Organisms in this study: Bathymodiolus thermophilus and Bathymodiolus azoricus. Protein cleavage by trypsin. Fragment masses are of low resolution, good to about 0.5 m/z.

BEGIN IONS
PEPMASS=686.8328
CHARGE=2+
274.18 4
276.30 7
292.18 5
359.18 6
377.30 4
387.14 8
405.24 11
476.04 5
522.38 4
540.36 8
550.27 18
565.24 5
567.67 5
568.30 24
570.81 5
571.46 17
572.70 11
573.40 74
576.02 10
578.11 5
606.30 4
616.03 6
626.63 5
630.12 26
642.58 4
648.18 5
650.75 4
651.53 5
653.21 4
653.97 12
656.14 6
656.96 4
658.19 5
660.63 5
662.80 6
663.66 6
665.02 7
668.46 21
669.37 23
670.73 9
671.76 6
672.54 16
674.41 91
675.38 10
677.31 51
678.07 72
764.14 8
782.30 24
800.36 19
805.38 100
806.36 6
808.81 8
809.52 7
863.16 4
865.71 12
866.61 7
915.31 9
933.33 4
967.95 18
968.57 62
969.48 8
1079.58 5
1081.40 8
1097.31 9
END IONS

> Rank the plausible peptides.
FGSLYMTPAETR
Est. probability: 99%

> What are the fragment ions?
805.38 -> y7 | 674.41 -> y6 | 573.40 -> y5 | 678.07 -> precursor-H2O++ | 968.57 -> y8 | 568.30 -> b5 | 782.30 -> b7-H2O | 800.36 -> b7 | 550.27 -> b5-H2O | 405.24 -> y3 or b4 | 675.38 -> y6 13C | 576.02 -> y10-H2O++ | 387.14 -> b4-H2O or y3-H2O | 540.36 -> a5 | 969.48 -> y8 13C | 276.30 -> y2 | 806.36 -> y7 13C | 1079.58 -> b10-H2O | 292.18 -> b3 | 274.18 -> b3-H2O | 377.30 -> a4

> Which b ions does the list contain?
b3, b5 and b7.

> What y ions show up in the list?
y2, y5, y6, y7 and y8.

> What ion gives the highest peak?
At m/z 805.38: y7, corresponding to the last 7 residues (MTPAETR), charge 1+.

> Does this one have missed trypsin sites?
No.